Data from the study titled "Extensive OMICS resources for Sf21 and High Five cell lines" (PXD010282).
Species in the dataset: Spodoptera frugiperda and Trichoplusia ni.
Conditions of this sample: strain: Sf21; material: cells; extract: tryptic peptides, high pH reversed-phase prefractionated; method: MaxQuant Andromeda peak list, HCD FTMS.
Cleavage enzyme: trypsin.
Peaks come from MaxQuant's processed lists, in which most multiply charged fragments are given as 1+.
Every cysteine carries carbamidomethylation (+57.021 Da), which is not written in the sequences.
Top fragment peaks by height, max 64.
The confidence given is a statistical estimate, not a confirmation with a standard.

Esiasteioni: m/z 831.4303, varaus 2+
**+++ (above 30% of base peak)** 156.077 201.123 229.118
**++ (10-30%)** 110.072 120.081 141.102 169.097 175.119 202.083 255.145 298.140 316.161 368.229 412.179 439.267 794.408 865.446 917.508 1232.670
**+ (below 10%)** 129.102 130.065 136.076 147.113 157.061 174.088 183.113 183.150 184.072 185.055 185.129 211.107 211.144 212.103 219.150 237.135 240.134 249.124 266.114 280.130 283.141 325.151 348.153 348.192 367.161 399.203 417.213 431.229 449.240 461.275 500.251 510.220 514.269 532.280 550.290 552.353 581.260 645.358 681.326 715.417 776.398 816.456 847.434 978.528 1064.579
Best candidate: DLSNPAFTTYLALVH, 99%
Mods: none; Molecular formula: C77H116N18O23; Theoretical neutral mass: 1660.8461 Da; Share of listed intensity explained: 76%; Specificity: one end was not made by the enzyme
Annotation: 201.12 is a2; 156.08 is y1; 229.12 is b2; 298.14 is b3-H2O; 169.10 is internal PA; 120.08 is imm F; 255.15 is y2; 110.07 is imm H; 141.10 is internal PA-CO; 1232.67 is y11; 439.27 is y4; 917.51 is y8; 412.18 is b4-H2O; 368.23 is y3; 202.08 is internal SN; 136.08 is imm Y; 1064.58 is y9; 816.46 is y7; 212.10 is internal NP; 552.35 is y5; 715.42 is y6; 417.21 is internal PAFT; 185.13 is internal LA; 681.33 is internal PAFTTY; 581.26 is b6-NH3; 348.19 is internal YLA; 283.14 is internal NPA; 174.09 is internal SN-CO; 510.22 is b5-NH3; 449.24 is internal TYLA; 211.11 is b2-H2O; 184.07 is internal SN-H2O; 237.14 is y2-H2O; 461.28 is internal YLAL; 249.12 is internal FT